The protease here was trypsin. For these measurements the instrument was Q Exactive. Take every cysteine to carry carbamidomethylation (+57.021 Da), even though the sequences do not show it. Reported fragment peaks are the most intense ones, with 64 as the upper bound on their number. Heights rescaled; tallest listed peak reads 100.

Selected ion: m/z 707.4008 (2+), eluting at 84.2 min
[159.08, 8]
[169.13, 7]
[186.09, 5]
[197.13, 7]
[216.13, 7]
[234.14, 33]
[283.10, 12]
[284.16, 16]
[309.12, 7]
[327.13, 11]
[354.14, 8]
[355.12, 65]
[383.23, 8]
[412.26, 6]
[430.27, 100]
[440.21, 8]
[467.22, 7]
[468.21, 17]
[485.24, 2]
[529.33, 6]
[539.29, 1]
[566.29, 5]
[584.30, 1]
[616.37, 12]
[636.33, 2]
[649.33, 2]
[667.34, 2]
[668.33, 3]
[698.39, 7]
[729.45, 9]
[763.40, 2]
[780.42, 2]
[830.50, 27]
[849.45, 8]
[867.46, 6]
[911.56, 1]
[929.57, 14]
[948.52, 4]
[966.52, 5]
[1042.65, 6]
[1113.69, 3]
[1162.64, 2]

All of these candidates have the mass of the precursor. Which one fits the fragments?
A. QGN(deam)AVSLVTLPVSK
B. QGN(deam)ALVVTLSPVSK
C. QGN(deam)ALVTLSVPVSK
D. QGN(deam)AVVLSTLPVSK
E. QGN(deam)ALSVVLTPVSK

C, i.e. QGN(deam)ALVTLSVPVSK.

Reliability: 98%
Peak annotations: 430.27 y4 | 355.12 b4-NH3 | 234.14 y2 | 830.50 y8 | 468.21 b5-NH3 | 284.16 SVP internal | 929.57 y9 | 283.10 b3-H2O | 616.37 y6 | 729.45 y7 | 383.23 SVPV internal | 354.14 b4-H2O | 197.13 VP internal | 169.13 VP-CO internal | 216.13 y2-H2O | 698.39 prec-H2O²⁺ | 467.22 b5-H2O | 867.46 b9-H2O | 529.33 y5 | 1042.65 y10 | 412.26 y4-H2O | 186.09 b2 | 566.29 b6-H2O | 966.52 b10-H2O | 1113.69 y11 | 668.33 b7-NH3 | 780.42 b8-H2O | 485.24 b5 | 667.34 b7-H2O | 1162.64 b12-H2O | 911.56 y9-H2O | 584.30 b6